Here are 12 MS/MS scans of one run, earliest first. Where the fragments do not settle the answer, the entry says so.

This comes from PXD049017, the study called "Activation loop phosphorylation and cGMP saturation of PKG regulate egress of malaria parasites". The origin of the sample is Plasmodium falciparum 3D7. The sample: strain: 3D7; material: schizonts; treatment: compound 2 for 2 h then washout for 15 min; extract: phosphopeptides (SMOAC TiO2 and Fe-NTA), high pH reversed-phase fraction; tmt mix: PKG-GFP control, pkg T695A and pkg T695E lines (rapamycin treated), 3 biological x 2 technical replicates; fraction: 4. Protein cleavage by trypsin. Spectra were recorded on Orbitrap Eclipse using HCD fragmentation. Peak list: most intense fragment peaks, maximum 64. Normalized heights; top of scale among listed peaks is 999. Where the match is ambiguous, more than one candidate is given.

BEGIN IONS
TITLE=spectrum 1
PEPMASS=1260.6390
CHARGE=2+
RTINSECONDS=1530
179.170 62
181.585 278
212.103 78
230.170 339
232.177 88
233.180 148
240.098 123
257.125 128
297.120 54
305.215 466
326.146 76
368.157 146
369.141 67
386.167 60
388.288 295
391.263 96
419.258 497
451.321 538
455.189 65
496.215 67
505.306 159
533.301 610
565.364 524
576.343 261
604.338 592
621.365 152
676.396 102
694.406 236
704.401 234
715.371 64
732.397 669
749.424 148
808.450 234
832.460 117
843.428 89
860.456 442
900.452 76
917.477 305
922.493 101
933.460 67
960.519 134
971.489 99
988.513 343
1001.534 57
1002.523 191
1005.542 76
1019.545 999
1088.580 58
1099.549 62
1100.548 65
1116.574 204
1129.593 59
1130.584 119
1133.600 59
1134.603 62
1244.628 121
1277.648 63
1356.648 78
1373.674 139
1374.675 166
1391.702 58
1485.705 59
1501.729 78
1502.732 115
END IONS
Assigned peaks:
y1	451.32
y2	565.36
y3	694.41
y4	808.45
y5	922.49
y6	1019.55
b1	419.26
b2	533.30
b3	604.34
b4	732.40
b5	860.46
b6	917.48
b7	988.51
b8	1116.57
b9	1244.63
b10	1373.67
b11	1501.73
y3-H2O	676.40
y6-H2O	1001.53
y6-NH3	1002.52
y7-H2O	1129.59
y7-NH3	1130.58
b4-NH3	715.37
b5-NH3	843.43
b6-NH3	900.45
b7-NH3	971.49
b8-NH3	1099.55
b10-NH3	1356.65
a1	391.26
a2	505.31
a3	576.34
a4	704.40
a5	832.46
a7	960.52
a8	1088.58
internal-PN	212.10
internal-QQ	257.13
internal-PNN	326.15
internal-QQE-H2O	368.16
internal-QQE	386.17
internal-PNNE	455.19
intact tag	305.22
b8-NH3 isotope	1100.55
b10 isotope	1374.68
b11 isotope	1502.73
Candidates, best first:
1. (+304.21)-NNAQQGAQQEQPNNENK(+304.21) | 99%
Modified residues: a TMTpro tag on the N-terminus and a TMTpro tag on K17
Chemical formula: C90[13C]14H168N30[15N]4O38
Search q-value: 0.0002
Protein: Heat shock protein 70 (PF3D7_1134000, Q8II24)

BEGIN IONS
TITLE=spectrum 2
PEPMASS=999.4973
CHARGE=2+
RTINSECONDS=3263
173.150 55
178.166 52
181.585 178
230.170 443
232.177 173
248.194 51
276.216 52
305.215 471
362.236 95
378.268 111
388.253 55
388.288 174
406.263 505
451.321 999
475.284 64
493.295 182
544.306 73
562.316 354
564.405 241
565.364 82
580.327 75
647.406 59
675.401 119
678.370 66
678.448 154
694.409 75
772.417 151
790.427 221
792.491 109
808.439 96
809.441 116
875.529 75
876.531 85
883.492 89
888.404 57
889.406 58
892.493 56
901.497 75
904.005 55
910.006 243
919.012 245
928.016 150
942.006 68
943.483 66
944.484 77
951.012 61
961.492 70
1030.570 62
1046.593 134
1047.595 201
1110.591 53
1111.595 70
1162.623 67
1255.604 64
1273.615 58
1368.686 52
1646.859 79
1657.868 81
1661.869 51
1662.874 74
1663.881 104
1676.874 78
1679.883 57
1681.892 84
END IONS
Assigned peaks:
y1	451.32
y2	564.41
y3	678.45
y4	792.49
y7	1110.59
b1	406.26
b2	493.30
b5	888.40
y5-CH4SO	875.53
y7-CH4SO	1046.59
b2-H2O	475.28
b3-H3PO4	562.32
b4-H3PO4	675.40
b5-H3PO4	790.43
b7-H3PO4	961.49
a1	378.27
intact tag	305.22
b5 isotope	889.41
y7 isotope	1111.60
Candidates, best first:
1. (+304.21)-TSS(+79.97)IDGNM(+15.99)NNIK(+304.21) | 98%
Modified residues: a TMTpro tag on the N-terminus, phosphorylation on S3, oxidation on M8 and a TMTpro tag on K12
Chemical formula: C67[13C]14H139N18[15N]4O31PS
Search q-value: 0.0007
Protein: PPPDE peptidase domain-containing protein, putative (PF3D7_1217900, Q8I5M9)

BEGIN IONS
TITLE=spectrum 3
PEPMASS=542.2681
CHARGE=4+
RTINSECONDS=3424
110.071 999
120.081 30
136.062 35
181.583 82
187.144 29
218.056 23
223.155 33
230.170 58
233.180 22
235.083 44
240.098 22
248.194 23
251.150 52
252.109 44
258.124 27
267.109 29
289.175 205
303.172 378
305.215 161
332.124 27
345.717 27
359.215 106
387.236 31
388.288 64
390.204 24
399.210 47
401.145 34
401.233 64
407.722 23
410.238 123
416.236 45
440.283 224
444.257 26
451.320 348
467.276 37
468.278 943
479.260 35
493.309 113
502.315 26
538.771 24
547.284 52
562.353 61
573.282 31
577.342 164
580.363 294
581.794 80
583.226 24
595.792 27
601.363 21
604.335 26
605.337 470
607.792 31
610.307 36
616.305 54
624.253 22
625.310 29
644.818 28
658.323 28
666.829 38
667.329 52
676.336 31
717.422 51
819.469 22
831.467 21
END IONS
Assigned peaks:
y1	451.32
y2	580.36
y3	717.42
y3^2	359.22
y4	831.47
y4^2	416.24
y6^2	547.28
b1	468.28
b2	605.34
b2^2	303.17
b4	819.47
b4^2	410.24
y2-H2O	562.35
y4-NH3^2	407.72
y6-NH3^2	538.77
y7-H3PO4^2	581.79
y8-H3PO4^2	625.31
b4-H2O^2	401.23
b9-H3PO4^2	676.34
a1	440.28
a2	577.34
internal-HL-CO	223.16
internal-HL	251.15
internal-NH	252.11
internal-HE	267.11
H immonium	110.07
F immonium	120.08
intact tag	305.22
Candidates, best first:
1. (+304.21)-YHLTSS(+79.97)FDNHEK(+304.21) | 90%
2. (+304.21)-YHLTS(+79.97)SFDNHEK(+304.21) | 10%
The doubt is over which residue is modified.
Modified residues: a TMTpro tag on the N-terminus, phosphorylation on S6 and a TMTpro tag on K12
Chemical formula: C81[13C]14H143N20[15N]4O31P
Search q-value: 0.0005
Protein: Peptidyl-prolyl cis-trans isomerase (PF3D7_0803000, Q8IAN0)

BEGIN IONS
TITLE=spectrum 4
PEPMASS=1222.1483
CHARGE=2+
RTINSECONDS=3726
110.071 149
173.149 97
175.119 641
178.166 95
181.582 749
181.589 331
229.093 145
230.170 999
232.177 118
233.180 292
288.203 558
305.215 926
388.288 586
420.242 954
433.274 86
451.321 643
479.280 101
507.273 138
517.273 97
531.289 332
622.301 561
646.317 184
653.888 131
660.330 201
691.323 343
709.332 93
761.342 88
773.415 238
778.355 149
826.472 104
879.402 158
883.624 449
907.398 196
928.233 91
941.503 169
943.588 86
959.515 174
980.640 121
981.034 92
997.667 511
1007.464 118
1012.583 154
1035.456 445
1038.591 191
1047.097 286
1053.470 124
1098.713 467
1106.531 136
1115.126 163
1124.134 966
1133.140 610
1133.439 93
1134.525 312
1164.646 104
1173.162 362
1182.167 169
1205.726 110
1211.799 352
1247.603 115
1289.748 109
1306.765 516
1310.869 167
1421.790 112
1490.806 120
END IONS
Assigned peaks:
y1	451.32
y2	883.62
y3	997.67
y4	1098.71
y5	1211.80
y6	1310.87
b1	420.24
b2	507.27
b3	622.30
b4	709.33
b7	1133.44
y3-NH3	980.64
b4-H2O	691.32
b5-H3PO4	778.36
b6-H3PO4	907.40
b7-H3PO4	1035.46
b8-H3PO4	1134.53
b9-H3PO4	1247.60
a2	479.28
prec-H3PO4^2	1173.16
intact tag	305.22
Candidates, best first:
1. (+304.21)-DSDSS(+79.97)EQVLTNK(+304.21)K(+304.21) | 95%
2. (+304.21)-DSDS(+79.97)SEQVLTNK(+304.21)K(+304.21) | 5%
The doubt is over which residue is modified.
Modified residues: a TMTpro tag on the N-terminus, phosphorylation on S5, a TMTpro tag on K12 and a TMTpro tag on K13
Chemical formula: C82[13C]21H175N20[15N]6O38P
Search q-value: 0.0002
Protein: cAMP-dependent protein kinase catalytic subunit (PF3D7_0934800, Q7K6A0)

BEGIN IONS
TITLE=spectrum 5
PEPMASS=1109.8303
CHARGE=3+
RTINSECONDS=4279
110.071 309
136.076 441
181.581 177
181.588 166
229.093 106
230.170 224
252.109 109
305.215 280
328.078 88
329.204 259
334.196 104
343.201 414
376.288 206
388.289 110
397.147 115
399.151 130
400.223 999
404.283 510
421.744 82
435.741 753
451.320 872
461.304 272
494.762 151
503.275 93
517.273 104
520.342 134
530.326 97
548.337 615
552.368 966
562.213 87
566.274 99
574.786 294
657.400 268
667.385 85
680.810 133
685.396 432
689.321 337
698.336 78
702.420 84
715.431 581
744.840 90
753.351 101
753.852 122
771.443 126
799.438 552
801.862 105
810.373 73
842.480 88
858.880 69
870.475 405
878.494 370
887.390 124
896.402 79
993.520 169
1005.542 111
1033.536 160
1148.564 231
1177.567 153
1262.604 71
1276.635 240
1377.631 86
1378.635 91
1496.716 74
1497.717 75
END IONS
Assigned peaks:
y1	451.32
y2	552.37
y3	715.43
y4	878.49
y5	993.52
b1	404.28
b2	461.30
b3	548.34
b4	685.40
b4^2	343.20
b5	799.44
b5^2	400.22
b6	870.48
b6^2	435.74
b7	1033.54
b7^2	517.27
b8	1148.56
b8^2	574.79
b9	1262.60
b10	1377.63
b10^2	689.32
b11^2	753.35
b12^2	810.37
y7-H3PO4	1177.57
y8-H3PO4	1276.64
y10-H3PO4	1496.72
b3-H2O	530.33
b4-H2O	667.39
b4-H2O^2	334.20
b8-NH3^2	566.27
b10-NH3^2	680.81
b11-NH3^2	744.84
b12-NH3^2	801.86
b13-NH3^2	858.88
b14-NH3^2	887.39
a1	376.29
a3	520.34
a4	657.40
a5	771.44
a6	842.48
a7	1005.54
internal-NN	229.09
internal-HN	252.11
H immonium	110.07
Y immonium	136.08
intact tag	305.22
b11^2 isotope	753.85
b10 isotope	1378.64
y10-H3PO4 isotope	1497.72
Candidates, best first:
1. (+304.21)-VGSHNAYDNDQNNGYVS(+79.97)DDYYTK(+304.21) | 99%
Modified residues: a TMTpro tag on the N-terminus, phosphorylation on S17 and a TMTpro tag on K23
Chemical formula: C128[13C]14H206N33[15N]4O53P
Protein: Kelch domain-containing protein, putative (PF3D7_1468100, Q8IKF6)

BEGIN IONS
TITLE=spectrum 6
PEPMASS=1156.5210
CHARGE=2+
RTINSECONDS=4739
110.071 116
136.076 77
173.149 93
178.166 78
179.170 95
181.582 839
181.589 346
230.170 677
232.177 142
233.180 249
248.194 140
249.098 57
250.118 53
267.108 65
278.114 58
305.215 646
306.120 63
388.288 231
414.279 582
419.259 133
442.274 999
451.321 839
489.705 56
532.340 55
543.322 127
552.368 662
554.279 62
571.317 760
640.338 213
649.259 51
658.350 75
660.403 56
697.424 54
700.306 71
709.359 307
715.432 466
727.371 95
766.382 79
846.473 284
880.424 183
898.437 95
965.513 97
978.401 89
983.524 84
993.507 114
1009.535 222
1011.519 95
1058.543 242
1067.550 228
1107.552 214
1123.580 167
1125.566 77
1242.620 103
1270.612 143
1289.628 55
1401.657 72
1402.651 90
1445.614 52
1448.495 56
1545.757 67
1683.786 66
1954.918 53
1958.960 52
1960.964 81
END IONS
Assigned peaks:
y1	451.32
y2	552.37
y3	715.43
y4	846.47
b1	442.27
b2	571.32
b3	658.35
y3-H2O	697.42
b3-H2O	640.34
b4-H3PO4	727.37
b6-H3PO4	898.44
b6-H2O	978.40
b6-H2O^2	489.71
b7-H3PO4	1011.52
b8-H3PO4	1125.57
a1	414.28
a2	543.32
H immonium	110.07
Y immonium	136.08
intact tag	305.22
Candidates, best first:
1. (+304.21)-HESS(+79.97)GNLNY(+79.97)MYTK(+304.21) | 60%
2. (+304.21)-HES(+79.97)S(+79.97)GNLNYMYTK(+304.21) | 30%
The doubt is over which residue is modified.
Protein: Uncharacterized protein (PF3D7_1021700, Q8IJI6)

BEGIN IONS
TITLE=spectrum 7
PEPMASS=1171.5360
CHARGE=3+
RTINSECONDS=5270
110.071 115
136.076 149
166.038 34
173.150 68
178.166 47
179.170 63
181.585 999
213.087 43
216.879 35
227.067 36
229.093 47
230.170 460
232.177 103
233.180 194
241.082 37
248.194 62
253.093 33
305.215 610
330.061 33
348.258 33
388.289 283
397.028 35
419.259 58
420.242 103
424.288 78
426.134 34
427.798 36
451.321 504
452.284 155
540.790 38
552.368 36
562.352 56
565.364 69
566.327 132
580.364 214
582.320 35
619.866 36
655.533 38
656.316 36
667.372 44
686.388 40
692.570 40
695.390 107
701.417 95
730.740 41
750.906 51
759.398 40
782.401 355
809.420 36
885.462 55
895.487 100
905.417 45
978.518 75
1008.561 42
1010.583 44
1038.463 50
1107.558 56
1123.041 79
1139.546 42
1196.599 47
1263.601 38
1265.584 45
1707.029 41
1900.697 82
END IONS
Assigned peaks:
y1	451.32
y2	580.36
y3	695.39
y6^2	686.39
y7^2	750.91
b1	452.28
b2	566.33
b3	667.37
b4	782.40
b5	895.49
y2-H2O	562.35
y5-H2O^2	619.87
b6-H3PO4	978.52
b7-H3PO4	1107.56
a1	424.29
intact tag	305.22
Candidates, best first:
1. (+304.21)-FNTDLT(+79.97)ESDM(+15.99)DEVDEDEK(+304.21)DEK(+304.21) | 60%
2. (+304.21)-FNTDLTES(+79.97)DM(+15.99)DEVDEDEK(+304.21)DEK(+304.21) | 35%
The doubt is over which residue is modified.
Protein: Mannose-6-phosphate isomerase, putative (PF3D7_0801800, Q8IAL6)

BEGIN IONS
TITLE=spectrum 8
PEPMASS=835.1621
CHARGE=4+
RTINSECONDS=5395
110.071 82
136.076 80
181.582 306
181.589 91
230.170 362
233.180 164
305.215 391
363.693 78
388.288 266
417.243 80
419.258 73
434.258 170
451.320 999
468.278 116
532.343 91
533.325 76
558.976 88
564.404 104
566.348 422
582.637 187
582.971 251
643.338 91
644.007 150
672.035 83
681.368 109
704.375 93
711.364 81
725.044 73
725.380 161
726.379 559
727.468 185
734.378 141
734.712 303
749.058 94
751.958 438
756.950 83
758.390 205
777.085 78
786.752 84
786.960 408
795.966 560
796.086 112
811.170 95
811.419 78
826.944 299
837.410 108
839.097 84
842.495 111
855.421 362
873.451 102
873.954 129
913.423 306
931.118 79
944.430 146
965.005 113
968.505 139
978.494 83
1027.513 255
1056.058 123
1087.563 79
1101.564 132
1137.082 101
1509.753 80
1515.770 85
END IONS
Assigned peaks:
y1	451.32
y2	566.35
y3	726.38
y3^2	363.69
y4	855.42
y5	968.51
b1	468.28
b3	711.36
b5	913.42
b9^2	873.45
b9^3	582.64
y4-H2O	837.41
Y immonium	136.08
intact tag	305.22
b9^3 isotope	582.97
b9^2 isotope	873.95
Candidates, best first:
1. (+304.21)-YNESDK(+304.21)REDIS(+79.97)LC(+57.02)ALEC(+57.02)DK(+304.21) | 95%
Modified residues: a TMTpro tag on the N-terminus, a TMTpro tag on K6, phosphorylation on S11, carbamidomethylation on C13, carbamidomethylation on C17 and a TMTpro tag on K19
Chemical formula: C119[13C]21H229N30[15N]6O50PS2
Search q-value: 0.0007
Protein: Acyl-CoA synthetase (PF3D7_1200700, Q8I638)

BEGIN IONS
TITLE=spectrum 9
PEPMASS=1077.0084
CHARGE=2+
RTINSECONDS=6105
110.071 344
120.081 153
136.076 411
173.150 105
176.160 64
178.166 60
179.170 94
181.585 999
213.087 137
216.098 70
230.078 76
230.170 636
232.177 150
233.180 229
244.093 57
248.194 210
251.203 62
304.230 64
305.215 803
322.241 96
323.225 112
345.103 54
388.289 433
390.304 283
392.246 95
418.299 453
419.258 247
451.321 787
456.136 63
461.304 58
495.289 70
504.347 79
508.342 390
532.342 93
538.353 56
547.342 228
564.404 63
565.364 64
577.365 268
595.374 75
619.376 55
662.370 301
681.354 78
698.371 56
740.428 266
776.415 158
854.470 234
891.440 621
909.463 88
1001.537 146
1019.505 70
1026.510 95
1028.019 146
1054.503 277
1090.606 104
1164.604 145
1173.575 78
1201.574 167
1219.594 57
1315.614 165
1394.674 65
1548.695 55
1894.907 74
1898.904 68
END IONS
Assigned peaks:
y1	451.32
y2	508.34
b1	418.30
b2	547.34
b3	662.37
b4	776.42
b5	891.44
b6	1054.50
b7	1201.57
b8	1315.61
y3-H3PO4	577.37
y4-H3PO4	740.43
y5-H3PO4	854.47
y6-H3PO4	1001.54
y7-H3PO4	1164.60
a1	390.30
a6	1026.51
a7	1173.58
prec-H3PO4^2	1028.02
internal-DN	230.08
internal-DND	345.10
F immonium	120.08
Y immonium	136.08
intact tag	305.22
Candidates, best first:
1. (+304.21)-LEDNDYFNYS(+79.97)GK(+304.21) | 99%
Modified residues: a TMTpro tag on the N-terminus, phosphorylation on S10 and a TMTpro tag on K12
Chemical formula: C81[13C]14H140N17[15N]4O33P
Protein: CCAAT-box DNA binding protein subunit B (PF3D7_0618000, C6KT20)

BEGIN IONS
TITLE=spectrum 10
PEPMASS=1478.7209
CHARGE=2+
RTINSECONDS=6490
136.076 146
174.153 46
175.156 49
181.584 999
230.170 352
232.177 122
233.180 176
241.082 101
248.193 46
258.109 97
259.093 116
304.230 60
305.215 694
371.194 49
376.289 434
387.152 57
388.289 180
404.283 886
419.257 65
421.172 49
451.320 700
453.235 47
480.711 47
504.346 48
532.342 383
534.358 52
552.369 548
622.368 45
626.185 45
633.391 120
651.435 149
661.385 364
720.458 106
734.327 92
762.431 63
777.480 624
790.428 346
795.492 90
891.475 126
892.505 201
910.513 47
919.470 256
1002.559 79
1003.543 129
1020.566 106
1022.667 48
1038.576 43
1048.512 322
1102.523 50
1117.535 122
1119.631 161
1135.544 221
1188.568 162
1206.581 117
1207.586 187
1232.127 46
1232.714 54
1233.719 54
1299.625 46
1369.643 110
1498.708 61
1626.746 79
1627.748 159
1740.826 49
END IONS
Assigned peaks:
y1	451.32
y2	552.37
y3	651.44
b1	404.28
b2	532.34
b3	661.39
b4	790.43
b5	919.47
b6	1048.51
b7	1135.54
b8	1206.58
b9	1369.64
b11	1626.75
y2-H2O	534.36
y4-H3PO4	720.46
y5-H3PO4	777.48
y6-H3PO4	892.51
y7-H3PO4	1020.57
y8-H3PO4	1119.63
y9-H3PO4	1232.71
b7-H2O	1117.54
b8-H2O	1188.57
a1	376.29
a2	504.35
a3	633.39
a4	762.43
a5	891.48
internal-EE-H2O	241.08
internal-QE	258.11
internal-EE	259.09
internal-QEI	371.19
internal-QEE	387.15
internal-YQE	421.17
Y immonium	136.08
intact tag	305.22
y9-H3PO4 isotope	1233.72
Candidates, best first:
1. (+304.21)-VQEEEESAYQEIVQDGS(+79.97)VTK(+304.21) | 99%
Modified residues: a TMTpro tag on the N-terminus, phosphorylation on S17 and a TMTpro tag on K20
Chemical formula: C111[13C]14H201N26[15N]4O49P
Protein: Antigen 332, DBL-like protein (PF3D7_1149000, Q8IHN4)

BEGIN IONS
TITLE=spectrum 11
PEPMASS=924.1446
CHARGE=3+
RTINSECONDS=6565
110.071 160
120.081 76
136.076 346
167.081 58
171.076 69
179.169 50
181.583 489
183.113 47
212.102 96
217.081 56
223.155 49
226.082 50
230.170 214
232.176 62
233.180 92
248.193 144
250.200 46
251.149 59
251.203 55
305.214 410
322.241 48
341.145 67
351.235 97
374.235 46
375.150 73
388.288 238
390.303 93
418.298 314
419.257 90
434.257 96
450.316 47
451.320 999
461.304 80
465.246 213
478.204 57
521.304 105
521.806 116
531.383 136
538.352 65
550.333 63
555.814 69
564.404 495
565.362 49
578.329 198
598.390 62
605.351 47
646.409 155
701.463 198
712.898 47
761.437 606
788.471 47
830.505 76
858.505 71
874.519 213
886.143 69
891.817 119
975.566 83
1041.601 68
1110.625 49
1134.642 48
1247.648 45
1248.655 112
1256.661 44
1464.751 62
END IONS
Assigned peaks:
y1	451.32
y2	564.40
y3	701.46
y3^2	351.24
y4	830.51
y6	1041.60
y6^2	521.30
b1	418.30
b2	531.38
b3	646.41
b4	761.44
b5	874.52
b6	975.57
b9	1248.66
y7-H3PO4	1110.63
y7-H3PO4^2	555.81
y8-H3PO4^2	605.35
y10-H3PO4^2	712.90
a1	390.30
internal-PN	212.10
internal-DT	217.08
internal-HL-CO	223.16
internal-HL	251.15
internal-PNE	341.15
internal-TSAD	375.15
internal-PNEH	478.20
H immonium	110.07
intact tag	305.21
y6^2 isotope	521.81
Candidates, best first:
1. (+304.21)-LLDDITSADTNVS(+79.97)PNEHLK(+304.21) | 99%
Modified residues: a TMTpro tag on the N-terminus, phosphorylation on S13 and a TMTpro tag on K19
Chemical formula: C104[13C]14H195N26[15N]4O43P
Protein: U3 small nucleolar RNA-associated protein 14, putative (PF3D7_0803100, Q8IAN1)

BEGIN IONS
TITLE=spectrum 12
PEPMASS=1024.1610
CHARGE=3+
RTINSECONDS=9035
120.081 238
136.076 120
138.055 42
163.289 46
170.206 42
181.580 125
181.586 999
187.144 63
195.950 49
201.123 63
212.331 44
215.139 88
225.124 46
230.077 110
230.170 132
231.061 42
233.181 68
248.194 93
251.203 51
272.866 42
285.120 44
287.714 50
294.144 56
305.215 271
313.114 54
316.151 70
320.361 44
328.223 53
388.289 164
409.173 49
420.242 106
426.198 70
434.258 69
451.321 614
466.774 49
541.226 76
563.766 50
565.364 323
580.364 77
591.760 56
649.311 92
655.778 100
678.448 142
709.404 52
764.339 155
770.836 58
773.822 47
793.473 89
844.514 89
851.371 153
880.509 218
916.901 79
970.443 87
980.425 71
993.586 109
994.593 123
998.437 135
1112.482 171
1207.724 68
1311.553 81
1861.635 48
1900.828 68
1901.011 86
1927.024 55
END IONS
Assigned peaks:
y1	451.32
y2	565.36
y3	678.45
y4	793.47
y5	880.51
y6	993.59
y8	1207.72
b1	420.24
b3	649.31
b4	764.34
b5	851.37
b6	998.44
b7	1112.48
b6-H2O	980.43
a6	970.44
internal-LSD	316.15
internal-ITI	328.22
F immonium	120.08
intact tag	305.22
y6 isotope	994.59
Candidates, best first:
1. (+304.21)-DNDDSFNS(+79.97)ELDNITILSDLNK(+304.21) | 99%
Modified residues: a TMTpro tag on the N-terminus, phosphorylation on S8 and a TMTpro tag on K21
Chemical formula: C115[13C]14H207N28[15N]4O51P
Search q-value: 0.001
Protein: Uncharacterized protein (PF3D7_1405000, Q8IM44)